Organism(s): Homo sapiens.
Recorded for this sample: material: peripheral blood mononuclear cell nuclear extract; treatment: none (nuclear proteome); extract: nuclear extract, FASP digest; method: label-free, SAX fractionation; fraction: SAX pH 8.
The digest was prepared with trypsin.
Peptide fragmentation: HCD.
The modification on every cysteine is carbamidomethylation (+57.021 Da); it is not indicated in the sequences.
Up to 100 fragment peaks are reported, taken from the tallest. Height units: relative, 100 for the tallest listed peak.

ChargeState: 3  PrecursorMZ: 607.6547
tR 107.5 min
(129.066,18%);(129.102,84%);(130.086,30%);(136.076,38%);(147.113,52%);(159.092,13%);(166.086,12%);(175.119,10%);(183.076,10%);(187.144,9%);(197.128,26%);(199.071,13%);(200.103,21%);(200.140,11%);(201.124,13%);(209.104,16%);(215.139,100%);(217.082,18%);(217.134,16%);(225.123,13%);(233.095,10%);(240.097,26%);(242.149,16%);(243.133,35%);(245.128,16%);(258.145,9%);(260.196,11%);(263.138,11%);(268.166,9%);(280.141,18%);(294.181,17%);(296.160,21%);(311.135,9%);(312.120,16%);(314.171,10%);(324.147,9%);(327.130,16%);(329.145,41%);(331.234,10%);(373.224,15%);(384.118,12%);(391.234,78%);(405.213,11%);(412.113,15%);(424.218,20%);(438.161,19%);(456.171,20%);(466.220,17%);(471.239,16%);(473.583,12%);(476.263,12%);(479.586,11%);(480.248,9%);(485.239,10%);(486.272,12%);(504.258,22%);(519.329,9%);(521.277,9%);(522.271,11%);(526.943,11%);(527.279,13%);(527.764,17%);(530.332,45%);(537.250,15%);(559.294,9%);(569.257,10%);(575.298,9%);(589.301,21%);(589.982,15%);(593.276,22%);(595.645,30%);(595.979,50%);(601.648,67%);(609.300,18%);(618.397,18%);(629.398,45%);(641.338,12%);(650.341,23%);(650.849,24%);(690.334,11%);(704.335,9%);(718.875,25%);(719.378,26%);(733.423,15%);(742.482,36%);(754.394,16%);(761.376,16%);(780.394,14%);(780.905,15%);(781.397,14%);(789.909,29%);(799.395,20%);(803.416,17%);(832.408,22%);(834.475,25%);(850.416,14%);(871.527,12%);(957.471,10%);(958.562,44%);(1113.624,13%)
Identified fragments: 129.102 is y1-H2O; 130.086 is y1-NH3; 147.113 is y1; 159.092 is Imm-W; 215.139 is a2; 225.123 is b2-H2O; 243.133 is b2; 280.141 is int AAH; 294.181 is y2; 296.160 is b3-H2O; 314.171 is b3; 373.224 is y3-H2O; 391.234 is y3; 466.220 is int AAHW; 485.239 is b9-H2O++; 486.272 is y8++; 504.258 is b5-H2O; 519.329 is y4; 522.271 is b5; 526.943 is y14+++; 527.279 is y14+++ isotope; 593.276 is b11-H2O++; 601.648 is prec-H2O+++; 618.397 is y5; 641.338 is y11-H2O++; 650.341 is y11++; 690.334 is b6-H2O; 718.875 is y12++; 719.378 is y12++ isotope; 733.423 is y6; 754.394 is y13++; 761.376 is b7-H2O; 780.905 is y14-H2O++; 781.397 is y14-NH3++; 789.909 is y14++; 832.408 is b8-H2O; 834.475 is y7; 850.416 is b8
Best hit: ELAAHWAAHTDVKPFK
Chance of being right: 0.99
Not ruled out: n/a
Mods: none
Calculated mass: 1819.9370 Da
Intensity explained: 47%
Organism: Homo sapiens
Observed mass: 1819.942 Da